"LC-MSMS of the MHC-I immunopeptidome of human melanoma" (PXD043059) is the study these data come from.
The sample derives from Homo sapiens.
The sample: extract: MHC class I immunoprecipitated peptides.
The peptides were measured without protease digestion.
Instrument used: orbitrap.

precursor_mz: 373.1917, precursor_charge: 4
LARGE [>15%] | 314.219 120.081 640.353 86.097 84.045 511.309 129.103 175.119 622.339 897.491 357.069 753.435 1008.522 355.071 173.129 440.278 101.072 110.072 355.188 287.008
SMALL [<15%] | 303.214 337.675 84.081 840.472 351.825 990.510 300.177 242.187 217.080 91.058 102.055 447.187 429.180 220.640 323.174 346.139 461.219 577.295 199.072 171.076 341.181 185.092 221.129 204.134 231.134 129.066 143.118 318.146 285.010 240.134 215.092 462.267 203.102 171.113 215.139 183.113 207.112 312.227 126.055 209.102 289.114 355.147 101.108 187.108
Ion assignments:
175.12	y1
303.21	y2
440.28	y3
220.64	y3++
511.31	y4
640.35	y5
753.44	y6
840.47	y7
897.49	y8
217.08	b2
622.34	y5-H2O
1008.52	y9-NH3
199.07	b2-H2O
346.14	b3-H2O
447.19	b4-H2O
102.06	a1
209.10	internal AH
84.05	imm(E-H2O)
84.08	imm(K-NH3)
86.10	imm(L/I)
101.07	imm(Q)
101.11	imm(K)
110.07	imm(H)
120.08	imm(F)
Top hit: ESFTQGSIEAHKR (high)
Chemical formula: C63H100N20O22
Theoretical neutral mass: 1488.7321 Da
Precursor mass error: +3.7 ppm
Matched intensity: 59%
Bond coverage: 9 of 12
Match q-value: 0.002
Order taken from the database: E1-S2, F3-Q5